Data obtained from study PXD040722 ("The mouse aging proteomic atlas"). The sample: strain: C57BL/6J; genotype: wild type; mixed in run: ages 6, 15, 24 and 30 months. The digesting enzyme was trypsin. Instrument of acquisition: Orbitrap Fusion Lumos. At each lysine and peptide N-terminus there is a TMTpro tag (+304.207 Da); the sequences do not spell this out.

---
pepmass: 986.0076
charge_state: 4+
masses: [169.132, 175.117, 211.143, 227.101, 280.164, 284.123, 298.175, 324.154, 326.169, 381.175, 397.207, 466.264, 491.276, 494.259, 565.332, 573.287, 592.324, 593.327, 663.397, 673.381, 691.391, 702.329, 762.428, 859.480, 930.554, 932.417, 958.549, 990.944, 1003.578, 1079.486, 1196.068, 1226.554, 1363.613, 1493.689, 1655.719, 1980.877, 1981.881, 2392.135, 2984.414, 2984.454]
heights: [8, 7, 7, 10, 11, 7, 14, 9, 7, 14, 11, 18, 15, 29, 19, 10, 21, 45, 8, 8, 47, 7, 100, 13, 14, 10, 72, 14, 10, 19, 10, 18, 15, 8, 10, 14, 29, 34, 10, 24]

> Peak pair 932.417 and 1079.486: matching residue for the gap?
Between the peaks lies a gap of 147.069, matching phenylalanine (F), for which the residue mass is 147.068.

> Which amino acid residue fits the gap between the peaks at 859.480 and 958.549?
Observed 99.069, residue mass 99.068, matched to valine (V).

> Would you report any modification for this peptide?
No, there is none to report.

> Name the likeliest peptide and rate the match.
ADTVAPVPPEGLVPISIPEVYEHFFTEEGFGHR (0.99)

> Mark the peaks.
y1 at 175.117 | int(PI) at 211.143 | int(PE) at 227.101 | int(PIS-18) at 280.164 | int(PEG) at 284.123 | int(PIS) at 298.175 | int(PPE) at 324.154 | int(PEV) at 326.169 | int(PPEG) at 381.175 | int(PEGL) at 397.207 | b2 at 491.276 | int(PPEGL) at 494.259 | y5 at 573.287 | b3 at 592.324 | int(PPEGLV) at 593.327 | a4 at 663.397 | b4-18 at 673.381 | b4 at 691.391 | y6 at 702.329 | b5 at 762.428 | b6 at 859.480 | a7 at 930.554 | y8 at 932.417 | b7 at 958.549 | y16^2 at 990.944 | y9 at 1079.486 | y20^2 at 1196.068 | y10 at 1226.554 | y11 at 1363.613 | y13 at 1655.719 | y16 at 1980.877 | y16 M+1 at 1981.881

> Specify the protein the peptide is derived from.
PGC-1 and ERR-induced regulator in muscle protein 1 (Perm1, Q149B8), residues 657 to 689.

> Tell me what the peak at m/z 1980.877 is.
mz=1980.877; ion=y16; description=the last 16 residues (PEVYEHFFTEEGFGHR), charge 1+

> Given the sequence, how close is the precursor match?
Against the calculated m/z of 986.0075, the error is +0.1 ppm.